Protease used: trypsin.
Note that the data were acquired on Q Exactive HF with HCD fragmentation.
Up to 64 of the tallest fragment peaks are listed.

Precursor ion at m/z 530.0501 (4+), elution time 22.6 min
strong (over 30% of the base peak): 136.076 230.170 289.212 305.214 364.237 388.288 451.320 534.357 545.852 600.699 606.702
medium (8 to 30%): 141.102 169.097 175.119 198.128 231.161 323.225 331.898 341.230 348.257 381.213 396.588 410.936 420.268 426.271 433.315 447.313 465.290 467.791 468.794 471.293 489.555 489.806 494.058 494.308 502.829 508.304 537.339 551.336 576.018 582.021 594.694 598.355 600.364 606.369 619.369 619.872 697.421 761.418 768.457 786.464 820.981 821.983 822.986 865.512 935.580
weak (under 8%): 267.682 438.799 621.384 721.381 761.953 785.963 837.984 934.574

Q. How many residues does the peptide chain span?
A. The peptide has 9 residues.

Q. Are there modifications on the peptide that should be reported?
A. Yes, it carries a TMTpro tag on the N-terminus, a TMTpro tag on K2, phosphorylation on S4, oxidation on M8 and a TMTpro tag on K9.

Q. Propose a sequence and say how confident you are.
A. [TMTpro]-RK[TMTpro]QS[Phospho]PAYM[Oxidation]K[TMTpro] 0.99

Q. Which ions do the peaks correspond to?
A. 451.32 (y1) | 598.36 (y2) | 761.42 (y3) | 381.21 (y3 2+) | 231.16 (b1 2+) | 447.31 (b2 2+) | 341.23 (b3 3+) | 534.36 (y2-CH4SO) | 697.42 (y3-CH4SO) | 768.46 (y4-CH4SO) | 865.51 (y5-CH4SO) | 438.80 (b2-NH3 2+) | 502.83 (b3-NH3 2+) | 545.85 (b4-H3PO4 2+) | 136.08 (Y immonium) | 305.21 (cleaved tag)

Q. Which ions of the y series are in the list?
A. y1, y2 and y3.

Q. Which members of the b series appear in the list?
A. b1, b2 and b3.

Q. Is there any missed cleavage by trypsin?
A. Yes: after R1 and K2 (2 in all).